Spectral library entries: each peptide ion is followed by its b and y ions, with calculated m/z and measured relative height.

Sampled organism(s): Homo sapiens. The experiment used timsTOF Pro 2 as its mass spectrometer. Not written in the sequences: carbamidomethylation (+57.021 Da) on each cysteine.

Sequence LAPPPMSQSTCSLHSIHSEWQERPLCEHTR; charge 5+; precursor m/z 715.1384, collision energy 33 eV
    413.226	50 [y3]
    542.268	69 [y4]
    599.293	64 [y9 2+]
    663.323	55 [y10 2+]
    702.299	13 [y5]
    756.362	59 [y11 2+]
    815.383	25 [y6]
    820.884	100 [y12 2+]
    864.400	39 [y13 2+]
    912.436	63 [y7]
    932.929	27 [y14 2+]
    989.471	38 [y15 2+]
    1032.987	32 [y16 2+]
    1101.516	25 [y17 2+]
    1158.059	49 [y18 2+]
    1170.528	7 [b11]
    1201.575	43 [y19 2+]

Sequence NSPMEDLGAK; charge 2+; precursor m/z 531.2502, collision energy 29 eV
    388.255	61 [y4]
    503.282	73 [y5]
    632.325	73 [y6]
    674.245	35 [b6]
    763.365	100 [y7]
    787.329	58 [b7]
    860.418	42 [y8]
    947.450	93 [y9]

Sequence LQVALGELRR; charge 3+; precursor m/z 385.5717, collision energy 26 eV
    222.656	5 [y3 2+]
    242.150	14 [b2]
    287.177	5 [y4 2+]
    315.688	28 [y5 2+]
    331.220	9 [y2]
    341.218	9 [b3]
    372.230	68 [y6 2+]
    407.748	96 [y7 2+]
    412.255	12 [b4]
    444.304	31 [y3]
    457.283	100 [y8 2+]
    490.798	5 [b9 2+]
    521.312	29 [y9 2+]
    573.347	18 [y4]
    582.361	2 [b6]
    630.368	66 [y5]
    711.404	5 [b7]
    743.452	62 [y6]
    814.489	48 [y7]
    824.488	6 [b8]
    913.558	10 [y8]

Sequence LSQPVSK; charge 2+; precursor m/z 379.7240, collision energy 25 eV
    234.145	24 [y2]
    329.182	11 [b3]
    333.213	31 [y3]
    430.266	100 [y4]
    525.303	13 [b5]
    558.325	11 [y5]
    612.335	13 [b6]
    645.357	41 [y6]

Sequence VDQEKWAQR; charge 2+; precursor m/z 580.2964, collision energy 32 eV
    303.178	21 [y2]
    343.161	25 [b3]
    374.215	46 [y3]
    472.204	20 [b4]
    560.294	100 [y4]
    600.299	23 [b5]
    688.389	32 [y5]
    786.378	28 [b6]
    817.432	30 [y6]
    857.415	26 [b7]
    945.490	34 [y7]
    1060.517	26 [y8]